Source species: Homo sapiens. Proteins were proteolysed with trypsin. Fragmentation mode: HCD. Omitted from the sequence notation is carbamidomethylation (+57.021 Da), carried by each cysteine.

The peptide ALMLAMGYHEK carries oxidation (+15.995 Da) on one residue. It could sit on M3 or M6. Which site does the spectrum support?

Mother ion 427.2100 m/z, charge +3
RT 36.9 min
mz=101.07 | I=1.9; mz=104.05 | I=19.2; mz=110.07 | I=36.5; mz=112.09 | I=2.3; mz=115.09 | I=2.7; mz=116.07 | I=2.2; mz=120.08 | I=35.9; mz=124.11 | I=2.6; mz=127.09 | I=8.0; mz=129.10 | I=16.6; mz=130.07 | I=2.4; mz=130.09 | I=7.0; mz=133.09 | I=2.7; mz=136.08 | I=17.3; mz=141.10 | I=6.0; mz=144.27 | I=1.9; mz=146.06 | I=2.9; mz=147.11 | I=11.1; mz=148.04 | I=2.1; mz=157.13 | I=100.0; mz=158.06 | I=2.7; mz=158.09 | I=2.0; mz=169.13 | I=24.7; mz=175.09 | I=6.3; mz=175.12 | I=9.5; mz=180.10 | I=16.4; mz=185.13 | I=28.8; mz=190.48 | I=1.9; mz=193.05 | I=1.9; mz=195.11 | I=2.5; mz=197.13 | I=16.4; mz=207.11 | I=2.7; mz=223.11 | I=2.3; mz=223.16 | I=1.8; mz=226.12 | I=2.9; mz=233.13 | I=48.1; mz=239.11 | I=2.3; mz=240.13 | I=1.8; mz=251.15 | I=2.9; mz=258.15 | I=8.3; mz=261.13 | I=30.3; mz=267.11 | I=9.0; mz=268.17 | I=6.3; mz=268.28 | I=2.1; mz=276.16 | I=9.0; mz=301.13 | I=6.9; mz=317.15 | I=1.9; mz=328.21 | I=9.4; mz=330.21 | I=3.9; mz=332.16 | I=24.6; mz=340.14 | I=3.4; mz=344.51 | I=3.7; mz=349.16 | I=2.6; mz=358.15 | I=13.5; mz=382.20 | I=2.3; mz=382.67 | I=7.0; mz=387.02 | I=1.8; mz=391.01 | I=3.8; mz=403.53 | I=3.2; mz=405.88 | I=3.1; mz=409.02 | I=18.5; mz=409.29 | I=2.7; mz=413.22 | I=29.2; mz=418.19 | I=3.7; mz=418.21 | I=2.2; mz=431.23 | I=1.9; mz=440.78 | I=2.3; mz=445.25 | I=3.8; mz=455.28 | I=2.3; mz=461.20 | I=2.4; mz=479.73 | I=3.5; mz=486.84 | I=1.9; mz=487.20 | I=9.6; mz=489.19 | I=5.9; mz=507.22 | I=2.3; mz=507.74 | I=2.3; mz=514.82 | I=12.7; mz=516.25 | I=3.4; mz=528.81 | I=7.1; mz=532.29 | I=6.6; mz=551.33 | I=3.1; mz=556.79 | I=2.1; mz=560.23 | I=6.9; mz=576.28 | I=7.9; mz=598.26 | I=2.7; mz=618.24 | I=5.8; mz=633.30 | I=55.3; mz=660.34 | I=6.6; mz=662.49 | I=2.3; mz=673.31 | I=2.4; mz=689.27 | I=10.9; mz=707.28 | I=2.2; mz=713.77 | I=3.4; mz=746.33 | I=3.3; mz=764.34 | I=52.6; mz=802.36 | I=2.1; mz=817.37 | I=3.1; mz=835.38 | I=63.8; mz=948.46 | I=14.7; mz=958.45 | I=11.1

The site is M3: ALM[Oxidation]LAMGYHEK. The signal assigned to b3 at 332.16, y6 at 764.34 and y7 at 835.38 is compatible with M3 and not with M6.

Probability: 90%
Matched peaks:
104.05,immonium M
110.07,immonium H
129.10,y1-H2O
130.09,y1-NH3
136.08,immonium Y
147.11,y1
157.13,a2
185.13,b2
207.11,y3++
233.13,LM[Oxidation]-CO internal
239.11,HE-CO internal
258.15,y2-H2O
261.13,LM[Oxidation] internal
267.11,HE internal
268.17,b3-CH4SO
276.16,y2
301.13,YH internal
317.15,y5++
332.16,b3
358.15,GYH internal
382.67,y6++
403.53,y10+++
405.88,precursor-CH4SO+++
413.22,y3
418.19,y7++
445.25,b4
487.20,GYHE internal
489.19,MGYH internal
576.28,y4
633.30,y5
746.33,y6-H2O
764.34,y6
817.37,y7-H2O
835.38,y7
948.46,y8